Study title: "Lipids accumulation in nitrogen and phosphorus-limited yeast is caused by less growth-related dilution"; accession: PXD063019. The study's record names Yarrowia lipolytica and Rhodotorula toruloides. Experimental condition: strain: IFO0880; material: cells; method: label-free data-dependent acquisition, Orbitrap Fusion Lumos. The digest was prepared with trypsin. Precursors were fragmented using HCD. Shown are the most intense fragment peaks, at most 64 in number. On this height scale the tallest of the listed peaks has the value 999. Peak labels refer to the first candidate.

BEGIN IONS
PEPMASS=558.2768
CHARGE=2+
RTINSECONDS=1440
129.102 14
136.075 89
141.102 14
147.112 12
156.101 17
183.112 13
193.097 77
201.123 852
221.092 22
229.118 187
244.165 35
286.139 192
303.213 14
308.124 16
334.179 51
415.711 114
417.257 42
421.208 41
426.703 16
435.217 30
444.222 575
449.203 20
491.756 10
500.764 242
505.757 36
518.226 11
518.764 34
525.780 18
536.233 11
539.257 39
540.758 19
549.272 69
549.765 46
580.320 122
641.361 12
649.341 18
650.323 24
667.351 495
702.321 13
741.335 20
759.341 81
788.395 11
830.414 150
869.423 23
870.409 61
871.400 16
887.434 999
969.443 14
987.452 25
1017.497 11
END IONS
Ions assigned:
147.112 → y1
303.213 → y2
417.257 → y3
580.320 → y4
667.351 → y5
334.179 → y5^2+
830.414 → y6
415.711 → y6^2+
887.434 → y7
444.222 → y7^2+
500.764 → y8^2+
229.118 → b2
286.139 → b3
449.203 → b4
536.233 → b5
969.443 → b8
129.102 → y1-H2O
649.341 → y5-H2O
650.323 → y5-NH3
869.423 → y7-H2O
870.409 → y7-NH3
435.217 → y7-H2O^2+
491.756 → y8-H2O^2+
518.226 → b5-H2O
201.123 → a2
421.208 → a4
549.272 → prec-H2O^2+
549.765 → prec-NH3^2+
193.097 → int. GY-CO
221.092 → int. GY
308.124 → int. GYS
136.075 → immonium Y
Top candidate: DIGYSYNRK [almost certain]
Modifications: none | Calculated monoisotopic mass: 1114.5407 Da | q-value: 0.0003 | Observed mass: 1114.539 Da
Probable second peptide in the scan: PSAAM(+15.99)SAPAAPK (2+, m/z 557.78): y2 244.165, y7 641.361, y8 788.395, b10 871.400, y11 1017.497